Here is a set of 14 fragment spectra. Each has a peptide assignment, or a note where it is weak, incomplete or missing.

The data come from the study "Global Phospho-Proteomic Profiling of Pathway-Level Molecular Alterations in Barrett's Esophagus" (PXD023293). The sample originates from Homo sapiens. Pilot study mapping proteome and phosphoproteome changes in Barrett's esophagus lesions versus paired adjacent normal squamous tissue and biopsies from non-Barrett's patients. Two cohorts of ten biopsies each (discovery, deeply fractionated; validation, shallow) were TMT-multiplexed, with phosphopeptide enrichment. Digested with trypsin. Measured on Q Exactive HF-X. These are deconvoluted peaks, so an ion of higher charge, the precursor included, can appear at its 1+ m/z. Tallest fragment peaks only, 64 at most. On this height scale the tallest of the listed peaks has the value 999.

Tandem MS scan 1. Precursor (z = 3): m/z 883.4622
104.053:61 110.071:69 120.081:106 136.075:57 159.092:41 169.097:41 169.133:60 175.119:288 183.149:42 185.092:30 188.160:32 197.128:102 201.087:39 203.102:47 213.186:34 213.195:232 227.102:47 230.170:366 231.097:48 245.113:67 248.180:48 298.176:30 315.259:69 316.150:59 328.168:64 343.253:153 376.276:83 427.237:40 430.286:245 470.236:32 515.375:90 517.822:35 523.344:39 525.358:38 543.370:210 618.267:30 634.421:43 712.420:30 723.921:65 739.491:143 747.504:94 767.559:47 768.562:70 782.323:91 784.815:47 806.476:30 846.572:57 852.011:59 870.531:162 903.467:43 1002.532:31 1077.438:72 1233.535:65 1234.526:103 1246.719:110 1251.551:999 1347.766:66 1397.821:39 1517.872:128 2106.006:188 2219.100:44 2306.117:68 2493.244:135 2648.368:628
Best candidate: (+229.16)-LSIPVMVVTLDPTRDQC(+57.02)FGDR
Match confidence: 90%
PTMs: a TMT 6/10/11-plex tag on the N-terminus and carbamidomethylation on C17
Species: Homo sapiens
Observed mass: 2647.365 Da
Peak identities: 175.119 [y1]; 782.323 [y6]; 1251.551 [y10]; 2106.006 [y18]; 2219.100 [y19]; 2306.117 [y20]; 343.253 [b1]; 430.286 [b2]; 543.370 [b3]; 739.491 [b5]; 870.531 [b6]; 1397.821 [b11]; 1233.535 [y10-H2O]; 1234.526 [y10-NH3]; 525.358 [b3-H2O]; 315.259 [a1]; 515.375 [a3]; 2648.368 [precursor]; 169.133 [int. PV-CO]; 197.128 [int. PV]; 298.176 [int. SIP]; 328.168 [int. PVM]; 427.237 [int. PVMV]; 470.236 [int. DPTR]; 104.053 [immonium M]; 120.081 [immonium F]; 230.170 [tag ion]

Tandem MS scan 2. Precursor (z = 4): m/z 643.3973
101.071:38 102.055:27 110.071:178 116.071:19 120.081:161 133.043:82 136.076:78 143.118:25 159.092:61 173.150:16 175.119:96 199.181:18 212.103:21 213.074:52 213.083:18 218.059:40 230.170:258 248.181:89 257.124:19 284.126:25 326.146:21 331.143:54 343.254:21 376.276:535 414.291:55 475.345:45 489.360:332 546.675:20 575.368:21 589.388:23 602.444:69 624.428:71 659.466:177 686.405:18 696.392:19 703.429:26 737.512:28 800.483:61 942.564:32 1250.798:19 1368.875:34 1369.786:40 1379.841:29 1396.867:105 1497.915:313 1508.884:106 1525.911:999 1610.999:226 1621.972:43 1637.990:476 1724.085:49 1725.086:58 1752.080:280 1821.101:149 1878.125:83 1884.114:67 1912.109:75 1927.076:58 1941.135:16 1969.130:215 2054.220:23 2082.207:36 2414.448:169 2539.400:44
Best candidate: (+229.16)-IK(+229.16)NPTRVEEIIC(+57.02)GLIK(+229.16)
Match confidence: 99%
PTMs: a TMT 6/10/11-plex tag on the N-terminus, a TMT 6/10/11-plex tag on K2, carbamidomethylation on C12 and a TMT 6/10/11-plex tag on K16
Species: Homo sapiens
Observed mass: 2569.560 Da
Peak identities: 376.276 [y1]; 489.360 [y2]; 602.444 [y3]; 659.466 [y4]; 343.254 [b1]; 1396.867 [b8]; 1525.911 [b9]; 1752.080 [b11]; 1912.109 [b12]; 1969.130 [b13]; 2082.207 [b14]; 1250.798 [b7-NH3]; 1379.841 [b8-NH3]; 1508.884 [b9-NH3]; 1621.972 [b10-NH3]; 1368.875 [a8]; 1497.915 [a9]; 1724.085 [a11]; 1884.114 [a12]; 1941.135 [a13]; 2054.220 [a14]; 212.103 [int. NP]; 218.059 [int. C(+57.02)G]; 331.143 [int. IC(+57.02)G]; 102.055 [immonium E]; 133.043 [immonium C(cam)]; 230.170 [tag ion]; 1725.086 [a11 iso1]

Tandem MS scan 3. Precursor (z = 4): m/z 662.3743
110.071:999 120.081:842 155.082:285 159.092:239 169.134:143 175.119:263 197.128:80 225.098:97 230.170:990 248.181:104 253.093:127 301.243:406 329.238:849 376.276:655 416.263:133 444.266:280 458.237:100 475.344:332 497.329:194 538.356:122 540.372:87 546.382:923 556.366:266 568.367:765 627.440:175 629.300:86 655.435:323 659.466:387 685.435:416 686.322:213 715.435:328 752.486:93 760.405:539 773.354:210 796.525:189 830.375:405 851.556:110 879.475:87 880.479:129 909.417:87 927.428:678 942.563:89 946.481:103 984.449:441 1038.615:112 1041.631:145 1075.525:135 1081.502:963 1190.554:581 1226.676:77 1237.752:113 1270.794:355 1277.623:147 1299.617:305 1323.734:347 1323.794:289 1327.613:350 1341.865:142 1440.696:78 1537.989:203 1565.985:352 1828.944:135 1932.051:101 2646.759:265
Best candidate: (+229.16)-VPAAFPTK(+229.16)VPVPGPGSGGNGPER
Match confidence: 99%
PTMs: a TMT 6/10/11-plex tag on the N-terminus and a TMT 6/10/11-plex tag on K8
Species: Homo sapiens
Observed mass: 2645.468 Da
Peak identities: 175.119 [y1]; 458.237 [y4]; 629.300 [y6]; 686.322 [y7]; 773.354 [y8]; 830.375 [y9]; 927.428 [y10]; 984.449 [y11]; 1081.502 [y12]; 1277.623 [y14]; 1932.051 [y18]; 329.238 [b1]; 497.329 [b3]; 568.367 [b4]; 715.435 [b5]; 1270.794 [b8]; 685.435 [b9++]; 1565.985 [b11]; 909.417 [y10-H2O]; 301.243 [a1]; 540.372 [a4]; 1537.989 [a11]; 155.082 [int. PG]; 169.134 [int. VP-CO]; 197.128 [int. VP]; 538.356 [int. PTK(+229.16)-H2O]; 556.366 [int. PTK(+229.16)]; 655.435 [int. PTK(+229.16)V]; 752.486 [int. PTK(+229.16)VP]; 851.556 [int. PTK(+229.16)VPV]; 120.081 [immonium F]; 230.170 [tag ion]

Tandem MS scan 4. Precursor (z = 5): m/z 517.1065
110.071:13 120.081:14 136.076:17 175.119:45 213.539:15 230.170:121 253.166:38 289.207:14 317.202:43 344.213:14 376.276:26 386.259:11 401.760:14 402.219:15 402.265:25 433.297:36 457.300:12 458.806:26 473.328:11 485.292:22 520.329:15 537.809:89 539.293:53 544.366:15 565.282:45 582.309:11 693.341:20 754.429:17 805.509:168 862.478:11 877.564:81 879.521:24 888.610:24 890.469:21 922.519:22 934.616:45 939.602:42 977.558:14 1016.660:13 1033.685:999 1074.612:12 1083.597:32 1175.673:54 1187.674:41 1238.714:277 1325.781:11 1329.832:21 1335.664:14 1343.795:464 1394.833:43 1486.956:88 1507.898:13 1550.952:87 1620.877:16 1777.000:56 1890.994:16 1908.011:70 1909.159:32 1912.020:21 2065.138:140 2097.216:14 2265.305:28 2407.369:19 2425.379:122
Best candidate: (+229.16)-SPAPK(+229.16)PSDLRPGDVSSK(+229.16)R
Match confidence: 90%
PTMs: a TMT 6/10/11-plex tag on the N-terminus, a TMT 6/10/11-plex tag on K5 and a TMT 6/10/11-plex tag on K17
Species: Homo sapiens
Observed mass: 2580.496 Da
Peak identities: 175.119 [y1]; 805.509 [y5]; 977.558 [y7]; 1074.612 [y8]; 537.809 [y8++]; 1343.795 [y10]; 2097.216 [y15]; 2265.305 [y17]; 317.202 [b1]; 485.292 [b3]; 939.602 [b5]; 1238.714 [b8]; 1507.898 [b10]; 1777.000 [b13]; 2407.369 [b17]; 1325.781 [y10-H2O]; 289.207 [a1]; 386.259 [a2]; 457.300 [a3]; 754.429 [int. PK(+229.16)PSD]; 230.170 [tag ion]

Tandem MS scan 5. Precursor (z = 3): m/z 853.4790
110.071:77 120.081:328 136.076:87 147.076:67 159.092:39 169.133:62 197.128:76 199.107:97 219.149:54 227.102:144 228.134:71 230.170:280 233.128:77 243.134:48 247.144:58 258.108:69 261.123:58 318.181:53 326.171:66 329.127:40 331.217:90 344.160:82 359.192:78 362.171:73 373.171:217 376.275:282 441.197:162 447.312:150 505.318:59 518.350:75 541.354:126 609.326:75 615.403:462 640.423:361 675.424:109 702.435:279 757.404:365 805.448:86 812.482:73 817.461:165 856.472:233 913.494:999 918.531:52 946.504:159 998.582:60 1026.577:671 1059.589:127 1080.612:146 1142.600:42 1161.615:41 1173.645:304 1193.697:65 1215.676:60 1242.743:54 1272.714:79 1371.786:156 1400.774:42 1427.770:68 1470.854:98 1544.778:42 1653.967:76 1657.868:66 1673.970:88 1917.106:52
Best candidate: (+229.16)-LAGGNDVGIFVAGVLEDSPAAK(+229.16)
Match confidence: 99%
PTMs: a TMT 6/10/11-plex tag on the N-terminus and a TMT 6/10/11-plex tag on K22
Species: Homo sapiens
Observed mass: 2557.415 Da
Peak identities: 376.275 [y1]; 447.312 [y2]; 518.350 [y3]; 615.403 [y4]; 702.435 [y5]; 817.461 [y6]; 946.504 [y7]; 1059.589 [y8]; 1215.676 [y10]; 757.404 [b6]; 856.472 [b7]; 913.494 [b8]; 1026.577 [b9]; 1173.645 [b10]; 1272.714 [b11]; 1400.774 [b13]; 998.582 [a9]; 219.149 [int. FV-CO]; 228.134 [int. VAG]; 243.134 [int. LE]; 247.144 [int. FV]; 318.181 [int. GIF]; 120.081 [immonium F]; 230.170 [tag ion]

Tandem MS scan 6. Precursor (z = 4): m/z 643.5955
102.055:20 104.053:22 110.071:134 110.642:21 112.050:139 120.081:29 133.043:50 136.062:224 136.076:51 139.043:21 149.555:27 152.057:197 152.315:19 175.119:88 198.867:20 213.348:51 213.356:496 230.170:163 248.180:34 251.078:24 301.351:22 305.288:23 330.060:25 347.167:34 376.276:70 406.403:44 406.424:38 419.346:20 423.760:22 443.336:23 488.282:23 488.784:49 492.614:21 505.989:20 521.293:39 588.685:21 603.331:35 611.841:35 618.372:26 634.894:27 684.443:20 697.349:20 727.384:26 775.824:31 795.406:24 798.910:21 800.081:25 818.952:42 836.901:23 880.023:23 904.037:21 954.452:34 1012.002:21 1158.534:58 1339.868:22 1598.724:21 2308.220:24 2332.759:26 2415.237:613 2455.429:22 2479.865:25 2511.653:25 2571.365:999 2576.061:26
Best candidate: (+229.16)-YGALC(+57.02)NESK(+229.16)DEQWK(+229.16)R
Match confidence: 90%
PTMs: a TMT 6/10/11-plex tag on the N-terminus, carbamidomethylation on C5, a TMT 6/10/11-plex tag on K9 and a TMT 6/10/11-plex tag on K14
Species: Homo sapiens
Observed mass: 2570.353 Da
Peak identities: 175.119 [y1]; 423.760 [y4++]; 488.282 [y5++]; 521.293 [b3]; 798.910 [b10++]; 2571.365 [precursor]; 102.055 [immonium E]; 133.043 [immonium C(cam)]; 136.076 [immonium Y]; 230.170 [tag ion]

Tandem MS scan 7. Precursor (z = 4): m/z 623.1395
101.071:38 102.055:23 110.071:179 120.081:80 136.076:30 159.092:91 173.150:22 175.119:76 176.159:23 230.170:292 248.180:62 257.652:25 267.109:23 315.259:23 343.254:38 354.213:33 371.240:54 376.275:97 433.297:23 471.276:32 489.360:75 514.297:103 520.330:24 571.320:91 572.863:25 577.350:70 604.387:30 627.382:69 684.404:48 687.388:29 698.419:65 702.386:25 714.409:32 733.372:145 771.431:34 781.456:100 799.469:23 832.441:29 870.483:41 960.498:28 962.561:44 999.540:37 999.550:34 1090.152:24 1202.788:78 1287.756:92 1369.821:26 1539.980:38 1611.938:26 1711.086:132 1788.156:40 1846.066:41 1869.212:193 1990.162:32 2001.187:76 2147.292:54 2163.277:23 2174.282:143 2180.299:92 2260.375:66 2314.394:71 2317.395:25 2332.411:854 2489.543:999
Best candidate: (+229.16)-LTEELK(+229.16)DQLK(+229.16)DLK(+229.16)
Match confidence: 90%
PTMs: a TMT 6/10/11-plex tag on the N-terminus, a TMT 6/10/11-plex tag on K6, a TMT 6/10/11-plex tag on K10 and a TMT 6/10/11-plex tag on K13
Species: Homo sapiens
Observed mass: 2488.529 Da
Peak identities: 376.275 [y1]; 489.360 [y2]; 604.387 [y3]; 1202.788 [y6]; 1788.156 [y9]; 2147.292 [y12]; 343.254 [b1]; 702.386 [b4]; 1287.756 [b7]; 2001.187 [b11]; 315.259 [a1]; 2489.543 [precursor]; 101.071 [immonium Q]; 102.055 [immonium E]; 230.170 [tag ion]

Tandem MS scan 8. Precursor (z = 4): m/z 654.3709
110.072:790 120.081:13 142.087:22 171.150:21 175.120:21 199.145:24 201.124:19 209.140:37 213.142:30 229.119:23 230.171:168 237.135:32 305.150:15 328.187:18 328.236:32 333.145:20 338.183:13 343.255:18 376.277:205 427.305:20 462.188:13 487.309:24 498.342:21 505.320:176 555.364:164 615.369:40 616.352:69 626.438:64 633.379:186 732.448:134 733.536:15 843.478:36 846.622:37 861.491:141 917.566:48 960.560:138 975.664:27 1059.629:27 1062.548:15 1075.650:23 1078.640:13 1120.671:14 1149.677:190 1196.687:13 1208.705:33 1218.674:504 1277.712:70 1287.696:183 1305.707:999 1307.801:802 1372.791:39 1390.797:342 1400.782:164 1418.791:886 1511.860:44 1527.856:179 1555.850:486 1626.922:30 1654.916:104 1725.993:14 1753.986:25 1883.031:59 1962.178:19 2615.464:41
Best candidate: (+229.16)-IK(+229.16)GC(+57.02)WDSIHVVEVQEK(+229.16)
Match confidence: 99%
PTMs: a TMT 6/10/11-plex tag on the N-terminus, a TMT 6/10/11-plex tag on K2, carbamidomethylation on C4 and a TMT 6/10/11-plex tag on K16
Species: Homo sapiens
Observed mass: 2613.454 Da
Peak identities: 376.277 [y1]; 505.320 [y2]; 633.379 [y3]; 732.448 [y4]; 861.491 [y5]; 960.560 [y6]; 1059.629 [y7]; 1196.687 [y8]; 343.255 [b1]; 917.566 [b4]; 1218.674 [b6]; 1305.707 [b7]; 1418.791 [b8]; 1555.850 [b9]; 1654.916 [b10]; 1753.986 [b11]; 1883.031 [b12]; 487.309 [y2-H2O]; 615.369 [y3-H2O]; 616.352 [y3-NH3]; 843.478 [y5-H2O]; 1287.696 [b7-H2O]; 1400.782 [b8-H2O]; 1277.712 [a7]; 1390.797 [a8]; 1527.856 [a9]; 1626.922 [a10]; 1725.993 [a11]; 171.150 [int. VV-CO]; 199.145 [int. VV]; 201.124 [int. SI]; 209.140 [int. HV-CO]; 229.119 [int. VE]; 237.135 [int. HV]; 328.187 [int. VVE]; 338.183 [int. SIH]; 110.072 [immonium H]; 230.171 [tag ion]

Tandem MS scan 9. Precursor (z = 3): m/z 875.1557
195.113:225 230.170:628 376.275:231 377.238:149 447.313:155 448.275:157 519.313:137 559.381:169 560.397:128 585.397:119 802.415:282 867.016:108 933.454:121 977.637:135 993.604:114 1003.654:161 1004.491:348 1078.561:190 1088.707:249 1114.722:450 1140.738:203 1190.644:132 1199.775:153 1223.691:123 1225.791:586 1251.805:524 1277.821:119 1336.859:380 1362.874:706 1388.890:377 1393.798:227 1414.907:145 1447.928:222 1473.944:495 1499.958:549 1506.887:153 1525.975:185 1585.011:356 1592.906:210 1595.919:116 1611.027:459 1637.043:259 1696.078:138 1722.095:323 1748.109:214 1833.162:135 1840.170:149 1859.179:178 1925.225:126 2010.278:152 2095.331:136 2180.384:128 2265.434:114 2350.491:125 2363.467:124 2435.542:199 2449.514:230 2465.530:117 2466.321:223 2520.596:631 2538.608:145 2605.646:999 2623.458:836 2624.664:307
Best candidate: (+229.16)-EGTIGDMAILGITESFQVK(+229.16)R
Match confidence: 90%
PTMs: a TMT 6/10/11-plex tag on the N-terminus and a TMT 6/10/11-plex tag on K19
Species: Homo sapiens
Observed mass: 2622.445 Da
Peak identities: 993.604 [y6]; 1223.691 [y8]; 1393.798 [y10]; 1506.887 [y11]; 802.415 [b6]; 933.454 [b7]; 1004.491 [b8]; 2623.458 [precursor]; 230.170 [tag ion]

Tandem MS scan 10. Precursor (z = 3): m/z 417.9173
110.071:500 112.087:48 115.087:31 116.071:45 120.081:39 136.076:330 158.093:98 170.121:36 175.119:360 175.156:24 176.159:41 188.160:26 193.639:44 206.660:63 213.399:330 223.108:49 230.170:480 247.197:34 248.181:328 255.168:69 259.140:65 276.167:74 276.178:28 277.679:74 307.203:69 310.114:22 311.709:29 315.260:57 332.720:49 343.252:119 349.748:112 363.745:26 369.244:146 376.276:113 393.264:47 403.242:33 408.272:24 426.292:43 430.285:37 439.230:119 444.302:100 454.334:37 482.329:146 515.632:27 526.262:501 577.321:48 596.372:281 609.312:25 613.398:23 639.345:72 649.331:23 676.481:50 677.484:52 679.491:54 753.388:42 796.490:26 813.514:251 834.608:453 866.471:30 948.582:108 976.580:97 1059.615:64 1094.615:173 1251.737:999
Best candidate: (+229.16)-RLNISYTR
Match confidence: 99%
PTMs: a TMT 6/10/11-plex tag on the N-terminus
Species: Homo sapiens
Observed mass: 1250.730 Da
Peak identities: 175.119 [y1]; 276.167 [y2]; 439.230 [y3]; 526.262 [y4]; 639.345 [y5]; 753.388 [y6]; 866.471 [y7]; 193.639 [b1++]; 613.398 [b3]; 307.203 [b3++]; 363.745 [b4++]; 813.514 [b5]; 976.580 [b6]; 158.093 [y1-NH3]; 259.140 [y2-NH3]; 482.329 [b2-NH3]; 596.372 [b3-NH3]; 796.490 [b5-NH3]; 1059.615 [b7-H2O]; 948.582 [a6]; 1251.737 [precursor]; 112.087 [immonium R-NH3]; 136.076 [immonium Y]; 230.170 [tag ion]

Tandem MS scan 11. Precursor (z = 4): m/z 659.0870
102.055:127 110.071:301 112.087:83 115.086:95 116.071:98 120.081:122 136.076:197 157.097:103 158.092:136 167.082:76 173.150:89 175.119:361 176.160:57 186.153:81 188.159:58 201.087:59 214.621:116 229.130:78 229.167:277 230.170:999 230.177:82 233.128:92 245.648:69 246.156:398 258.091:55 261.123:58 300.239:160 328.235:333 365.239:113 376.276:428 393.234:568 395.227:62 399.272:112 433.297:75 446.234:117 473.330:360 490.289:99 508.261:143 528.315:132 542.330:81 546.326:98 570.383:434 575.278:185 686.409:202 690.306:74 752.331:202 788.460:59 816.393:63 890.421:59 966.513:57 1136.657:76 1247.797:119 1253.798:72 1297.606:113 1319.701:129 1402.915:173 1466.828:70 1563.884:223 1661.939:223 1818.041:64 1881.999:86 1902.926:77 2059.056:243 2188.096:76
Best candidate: (+229.16)-YDEDAK(+229.16)RPYFTVDEAEAR
Match confidence: 99%
PTMs: a TMT 6/10/11-plex tag on the N-terminus and a TMT 6/10/11-plex tag on K6
Species: Homo sapiens
Observed mass: 2632.319 Da
Peak identities: 175.119 [y1]; 246.156 [y2]; 446.234 [y4]; 575.278 [y5]; 690.306 [y6]; 890.421 [y8]; 1297.606 [y11]; 1881.999 [y14]; 393.234 [b1]; 508.261 [b2]; 752.331 [b4]; 2059.056 [b13]; 2188.096 [b14]; 158.092 [y1-NH3]; 229.130 [y2-NH3]; 1319.701 [b7-NH3]; 365.239 [a1]; 102.055 [immonium E]; 112.087 [immonium R-NH3]; 120.081 [immonium F]; 136.076 [immonium Y]; 230.170 [tag ion]

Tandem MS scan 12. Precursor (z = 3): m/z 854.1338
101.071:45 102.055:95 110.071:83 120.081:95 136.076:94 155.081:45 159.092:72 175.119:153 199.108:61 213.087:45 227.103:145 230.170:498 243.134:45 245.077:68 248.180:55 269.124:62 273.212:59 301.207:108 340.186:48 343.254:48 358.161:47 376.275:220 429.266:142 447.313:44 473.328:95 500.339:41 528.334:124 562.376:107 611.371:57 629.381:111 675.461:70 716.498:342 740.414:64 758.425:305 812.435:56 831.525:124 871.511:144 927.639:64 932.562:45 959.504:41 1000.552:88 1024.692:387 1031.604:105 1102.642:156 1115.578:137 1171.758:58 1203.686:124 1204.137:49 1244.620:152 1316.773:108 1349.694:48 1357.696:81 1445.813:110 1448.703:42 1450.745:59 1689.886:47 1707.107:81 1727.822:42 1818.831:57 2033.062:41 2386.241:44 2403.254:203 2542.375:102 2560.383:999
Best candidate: (+229.16)-AQVTELEDELTAAEDAK(+229.16)LR
Match confidence: 99%
PTMs: a TMT 6/10/11-plex tag on the N-terminus and a TMT 6/10/11-plex tag on K17
Species: Homo sapiens
Observed mass: 2559.380 Da
Peak identities: 175.119 [y1]; 716.498 [y4]; 831.525 [y5]; 1031.604 [y7]; 1102.642 [y8]; 1203.686 [y9]; 1316.773 [y10]; 1445.813 [y11]; 1689.886 [y13]; 2033.062 [y16]; 301.207 [b1]; 429.266 [b2]; 528.334 [b3]; 629.381 [b4]; 758.425 [b5]; 871.511 [b6]; 1000.552 [b7]; 1115.578 [b8]; 1244.620 [b9]; 1357.696 [b10]; 611.371 [b4-H2O]; 740.414 [b5-H2O]; 273.212 [a1]; 500.339 [a3]; 2560.383 [precursor]; 358.161 [int. LED]; 101.071 [immonium Q]; 102.055 [immonium E]; 230.170 [tag ion]

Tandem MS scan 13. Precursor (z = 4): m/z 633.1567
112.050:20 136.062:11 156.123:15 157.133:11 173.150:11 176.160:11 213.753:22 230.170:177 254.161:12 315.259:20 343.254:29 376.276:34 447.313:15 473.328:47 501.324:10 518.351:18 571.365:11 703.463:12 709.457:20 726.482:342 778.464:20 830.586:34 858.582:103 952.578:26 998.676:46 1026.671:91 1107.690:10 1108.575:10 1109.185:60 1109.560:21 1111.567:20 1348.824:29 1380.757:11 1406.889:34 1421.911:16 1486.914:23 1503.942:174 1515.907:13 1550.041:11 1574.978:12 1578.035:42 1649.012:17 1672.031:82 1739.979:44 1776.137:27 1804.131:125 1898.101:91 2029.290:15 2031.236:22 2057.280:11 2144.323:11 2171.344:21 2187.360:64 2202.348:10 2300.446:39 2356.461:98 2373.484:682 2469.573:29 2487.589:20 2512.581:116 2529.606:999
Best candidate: (+229.16)-LSAK(+229.16)PAPPK(+229.16)PEPRPK(+229.16)
Match confidence: 60%
Other candidates: (+229.16)-LSAK(+229.16)PAPPK(+229.16)PEPK(+229.16)PR [35%]
Observed mass: 2528.598 Da
Peak identities for the leading candidate: 376.276 [y1]; 473.328 [y2]; 726.482 [y4]; 952.578 [y6]; 1406.889 [y8]; 1503.942 [y9]; 1574.978 [y10]; 1672.031 [y11]; 2029.290 [y12]; 2187.360 [y14]; 343.254 [b1]; 501.324 [b3]; 858.582 [b4]; 1026.671 [b6]; 1578.035 [b9]; 1804.131 [b11]; 2057.280 [b13]; 709.457 [y4-NH3]; 1486.914 [y9-NH3]; 315.259 [a1]; 830.586 [a4]; 998.676 [a6]; 1550.041 [a9]; 1776.137 [a11]; 2529.606 [precursor]; 778.464 [int. PPK(+229.16)PE]; 230.170 [tag ion]

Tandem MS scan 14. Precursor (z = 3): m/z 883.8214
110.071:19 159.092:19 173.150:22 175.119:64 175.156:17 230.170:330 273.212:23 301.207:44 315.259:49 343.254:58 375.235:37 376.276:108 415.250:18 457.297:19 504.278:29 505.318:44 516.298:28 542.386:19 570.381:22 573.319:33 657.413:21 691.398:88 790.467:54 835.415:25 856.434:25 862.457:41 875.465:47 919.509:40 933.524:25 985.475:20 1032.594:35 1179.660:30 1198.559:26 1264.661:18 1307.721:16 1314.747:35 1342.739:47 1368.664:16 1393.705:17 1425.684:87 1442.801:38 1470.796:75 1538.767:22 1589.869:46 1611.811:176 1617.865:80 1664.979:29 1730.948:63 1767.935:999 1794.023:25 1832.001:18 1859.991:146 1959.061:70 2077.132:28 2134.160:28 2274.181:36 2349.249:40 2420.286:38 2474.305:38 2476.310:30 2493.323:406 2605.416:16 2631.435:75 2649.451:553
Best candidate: (+229.16)-AGGTGPGEEK(+229.16)QFLEVWEK(+229.16)
Match confidence: 99%
PTMs: a TMT 6/10/11-plex tag on the N-terminus, a TMT 6/10/11-plex tag on K10 and a TMT 6/10/11-plex tag on K18
Species: Homo sapiens
Observed mass: 2648.442 Da
Peak identities: 376.276 [y1]; 505.318 [y2]; 691.398 [y3]; 790.467 [y4]; 919.509 [y5]; 1032.594 [y6]; 1179.660 [y7]; 1307.721 [y8]; 1664.979 [y9]; 1794.023 [y10]; 2077.132 [y13]; 2134.160 [y14]; 2349.249 [y17]; 301.207 [b1]; 415.250 [b3]; 516.298 [b4]; 573.319 [b5]; 856.434 [b8]; 985.475 [b9]; 1342.739 [b10]; 1470.796 [b11]; 1617.865 [b12]; 1730.948 [b13]; 1859.991 [b14]; 1959.061 [b15]; 2274.181 [b17]; 273.212 [a1]; 1314.747 [a10]; 1442.801 [a11]; 1589.869 [a12]; 1832.001 [a14]; 2649.451 [precursor]; 159.092 [immonium W]; 230.170 [tag ion]